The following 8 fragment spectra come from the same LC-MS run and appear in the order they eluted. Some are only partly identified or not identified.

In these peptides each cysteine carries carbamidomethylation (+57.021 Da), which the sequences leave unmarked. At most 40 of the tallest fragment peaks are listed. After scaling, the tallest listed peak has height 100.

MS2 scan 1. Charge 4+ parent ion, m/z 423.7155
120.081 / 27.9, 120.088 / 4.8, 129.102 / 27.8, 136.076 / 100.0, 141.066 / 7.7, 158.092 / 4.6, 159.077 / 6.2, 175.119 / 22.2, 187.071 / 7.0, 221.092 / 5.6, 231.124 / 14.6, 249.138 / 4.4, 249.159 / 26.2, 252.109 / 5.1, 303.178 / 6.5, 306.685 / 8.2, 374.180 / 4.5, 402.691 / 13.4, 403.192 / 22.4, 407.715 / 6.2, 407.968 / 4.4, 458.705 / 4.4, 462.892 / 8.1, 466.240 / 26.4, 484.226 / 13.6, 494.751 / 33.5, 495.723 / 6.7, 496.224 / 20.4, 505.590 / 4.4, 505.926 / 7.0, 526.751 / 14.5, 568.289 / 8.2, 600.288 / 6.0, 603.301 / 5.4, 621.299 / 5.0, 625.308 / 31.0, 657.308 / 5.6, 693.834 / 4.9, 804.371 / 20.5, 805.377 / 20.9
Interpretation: LKHNFGM[+15.9949]ARPEGYR (90%)
Modifications: oxidation on M7
Protein match: Acetyl-coenzyme A carboxylase carboxyl transferase subunit alpha (accA, B8H2N7)
Neutral mass: 1690.833 Da
Interpreted peaks:
136.076 imm(Y)
494.751 y9-64^2+
625.308 y11-64^2+
120.081 imm(F)
175.119 y1
526.751 y9^2+
484.226 y12^3+
568.289 y10-64^2+
407.715 precursor-64^4+
600.288 y10^2+
657.308 y11^2+
621.299 y5
158.092 y1-17
407.968 precursor-64^4+ 13C

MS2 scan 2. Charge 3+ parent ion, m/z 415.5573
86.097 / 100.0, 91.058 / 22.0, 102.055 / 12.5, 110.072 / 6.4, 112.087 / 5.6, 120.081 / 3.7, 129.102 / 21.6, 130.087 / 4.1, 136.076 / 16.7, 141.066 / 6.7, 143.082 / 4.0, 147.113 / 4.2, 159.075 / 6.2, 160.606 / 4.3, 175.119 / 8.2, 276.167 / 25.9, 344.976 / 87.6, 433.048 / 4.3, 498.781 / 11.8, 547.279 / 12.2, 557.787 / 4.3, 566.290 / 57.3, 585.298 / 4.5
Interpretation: LGERLEAAETR (90%)
Modifications: none
Protein match: Localization factor PodJL (podJ, B8GXA0)
Neutral mass: 1243.650 Da
Interpreted peaks:
86.097 imm(L/I)
566.290 y10^2+
276.167 y2
102.055 imm(E)
547.279 y5
175.119 y1
112.087 imm(R-17)
557.787 y10-17^2+
143.082 int. AA

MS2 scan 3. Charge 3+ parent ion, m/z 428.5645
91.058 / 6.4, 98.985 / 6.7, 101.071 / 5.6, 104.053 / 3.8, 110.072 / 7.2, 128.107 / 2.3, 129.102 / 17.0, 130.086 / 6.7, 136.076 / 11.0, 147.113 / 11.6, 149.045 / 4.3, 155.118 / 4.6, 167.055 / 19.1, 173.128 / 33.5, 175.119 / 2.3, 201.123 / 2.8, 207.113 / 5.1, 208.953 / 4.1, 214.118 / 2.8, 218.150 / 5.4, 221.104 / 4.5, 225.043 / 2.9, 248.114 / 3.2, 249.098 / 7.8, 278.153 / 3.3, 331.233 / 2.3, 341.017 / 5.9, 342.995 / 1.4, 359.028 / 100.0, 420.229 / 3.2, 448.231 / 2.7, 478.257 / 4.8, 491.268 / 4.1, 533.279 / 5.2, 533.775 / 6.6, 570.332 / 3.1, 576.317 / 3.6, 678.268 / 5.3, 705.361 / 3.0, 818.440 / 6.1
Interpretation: TVQHLEGGMLAK (99%)
Modifications: none
Protein match: Membrane fusion protein (MFP) family protein (rsaE, A0A0H3C6E1)
Neutral mass: 1282.672 Da
Interpreted peaks:
173.128 a2
129.102 y1-18
147.113 y1
110.072 imm(H)
130.086 y1-17
533.775 b10^2+
818.440 y8
101.071 imm(Q)
218.150 y2
533.279 y10-18^2+
478.257 y9^2+
104.053 imm(M)
576.317 y6
705.361 y7
201.123 b2
448.231 b4-18
331.233 y3

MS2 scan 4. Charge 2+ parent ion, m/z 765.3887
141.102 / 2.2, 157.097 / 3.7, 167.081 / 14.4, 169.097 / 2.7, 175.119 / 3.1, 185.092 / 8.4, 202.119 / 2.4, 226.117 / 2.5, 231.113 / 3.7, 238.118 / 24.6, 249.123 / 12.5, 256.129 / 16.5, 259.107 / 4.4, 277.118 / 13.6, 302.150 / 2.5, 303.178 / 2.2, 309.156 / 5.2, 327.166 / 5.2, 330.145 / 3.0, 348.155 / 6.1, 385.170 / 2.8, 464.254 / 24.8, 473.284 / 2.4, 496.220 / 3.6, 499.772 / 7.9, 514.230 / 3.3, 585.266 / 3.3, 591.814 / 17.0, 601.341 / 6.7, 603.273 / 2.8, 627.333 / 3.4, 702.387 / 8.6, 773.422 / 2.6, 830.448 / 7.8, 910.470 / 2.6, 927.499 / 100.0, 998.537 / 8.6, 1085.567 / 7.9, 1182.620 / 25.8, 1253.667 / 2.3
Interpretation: EFAPSAPGATGAAVQR (99%)
Modifications: none
Protein match: Holdfast synthesis protein HfsA (hfsA, A0A0H3CCB5)
Neutral mass: 1528.763 Da
Interpreted peaks:
927.499 y10
1182.620 y13
464.254 y10^2+
238.118 int. APS-18
591.814 y13^2+
256.129 int. APS
167.081 int. PS-18
277.118 b2
249.123 a2
998.537 y11
702.387 y7
185.092 int. PS
499.772 y11^2+
1085.567 y12
830.448 y9
601.341 y6
348.155 b3
327.166 int. APSA
259.107 b2-18
157.097 int. PS-28
627.333 y14^2+
585.266 b6-18
514.230 b5-18
175.119 y1
330.145 b3-18
603.273 b6
169.097 int. AP
910.470 y10-17
773.422 y8
226.117 int. APG
473.284 y4
1253.667 y14
141.102 int. AP-28
303.178 y2

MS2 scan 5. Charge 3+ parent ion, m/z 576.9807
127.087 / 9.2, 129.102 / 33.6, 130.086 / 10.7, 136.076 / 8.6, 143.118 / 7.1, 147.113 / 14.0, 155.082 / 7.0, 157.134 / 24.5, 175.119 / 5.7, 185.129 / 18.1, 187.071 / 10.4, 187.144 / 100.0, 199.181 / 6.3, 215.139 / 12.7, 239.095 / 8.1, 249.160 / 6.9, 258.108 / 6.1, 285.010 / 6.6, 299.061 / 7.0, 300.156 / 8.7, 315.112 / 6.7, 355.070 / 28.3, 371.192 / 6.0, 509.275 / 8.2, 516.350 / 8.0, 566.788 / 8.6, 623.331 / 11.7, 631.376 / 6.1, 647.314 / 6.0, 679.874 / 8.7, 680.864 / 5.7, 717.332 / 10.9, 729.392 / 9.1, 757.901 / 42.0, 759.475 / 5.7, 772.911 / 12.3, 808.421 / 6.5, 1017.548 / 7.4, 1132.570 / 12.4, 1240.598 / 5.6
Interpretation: LAGELLDASNNRGTAVK (99%)
Modifications: none
Protein match: Small ribosomal subunit protein uS7 (rpsG, B8H415)
Neutral mass: 1727.920 Da
Interpreted peaks:
129.102 y1-18
157.134 a2
185.129 b2
147.113 y1
1132.570 y11
772.911 y15^2+
623.331 y12^2+
130.086 y1-17
300.156 int. GEL
679.874 y13^2+
566.788 y11^2+
509.275 y10^2+
1017.548 y10
808.421 y16^2+
258.108 int. AGE
371.192 b4

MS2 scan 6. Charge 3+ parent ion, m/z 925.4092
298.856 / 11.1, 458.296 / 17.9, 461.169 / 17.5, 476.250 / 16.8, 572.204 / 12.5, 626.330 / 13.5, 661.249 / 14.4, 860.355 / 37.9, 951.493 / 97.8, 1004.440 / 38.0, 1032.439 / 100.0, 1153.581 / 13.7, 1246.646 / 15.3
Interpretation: AAREEMGDTAPSM[+15.9949]EEAMPEVFGQFK (50%); else AAREEMGDTAPSMEEAM[+15.9949]PEVFGQFK (5%)
The fragments leave the site open.
Neutral mass: 2773.206 Da
Interpreted peaks (top candidate):
1032.439 b10
951.493 y8
1004.440 a10
860.355 b8
461.169 int. PSM[+15.9949]E
476.250 y8^2+
661.249 int. PSM[+15.9949]EEA
626.330 y5

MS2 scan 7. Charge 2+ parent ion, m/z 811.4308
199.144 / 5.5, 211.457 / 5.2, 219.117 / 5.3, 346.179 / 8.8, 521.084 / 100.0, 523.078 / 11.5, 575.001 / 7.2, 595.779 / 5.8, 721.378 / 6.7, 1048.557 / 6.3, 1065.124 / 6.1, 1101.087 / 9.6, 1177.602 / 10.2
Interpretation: VVM[+15.9949]VEDIVTTGLSSR (90%)
Modifications: oxidation on M3
Protein match: Orotate phosphoribosyltransferase (pyrE, B8H621)
Neutral mass: 1620.847 Da
Interpreted peaks:
1177.602 y11
346.179 b3
721.378 y7
1048.557 y10
199.144 b2

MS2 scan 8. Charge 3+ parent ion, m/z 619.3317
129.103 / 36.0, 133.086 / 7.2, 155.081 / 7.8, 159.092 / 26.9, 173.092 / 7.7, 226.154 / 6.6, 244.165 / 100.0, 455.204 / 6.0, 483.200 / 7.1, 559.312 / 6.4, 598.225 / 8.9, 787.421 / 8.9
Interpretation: EAGGWDLVKLEVLSDPK (60%)
Neutral mass: 1854.973 Da
Interpreted peaks:
244.165 y2
129.103 y1-18
159.092 imm(W)
598.225 b6-18
787.421 y7
173.092 a2
483.200 b5-18
226.154 y2-18
559.312 y5

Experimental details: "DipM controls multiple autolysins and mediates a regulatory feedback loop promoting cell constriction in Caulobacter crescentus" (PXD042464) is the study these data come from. Origin (species): Caulobacter vibrioides. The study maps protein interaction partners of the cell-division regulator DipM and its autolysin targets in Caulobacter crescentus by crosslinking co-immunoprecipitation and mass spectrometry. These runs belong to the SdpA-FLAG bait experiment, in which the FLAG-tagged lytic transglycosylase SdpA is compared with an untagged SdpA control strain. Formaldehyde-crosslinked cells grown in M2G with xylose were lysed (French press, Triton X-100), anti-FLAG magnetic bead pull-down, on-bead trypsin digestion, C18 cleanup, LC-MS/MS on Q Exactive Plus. Experimental condition: strain: NA1000 derivative; material: cells; extract: anti-FLAG co-immunoprecipitation after formaldehyde crosslinking. Digestion enzyme: trypsin. Acquisition: HCD on Q Exactive Plus.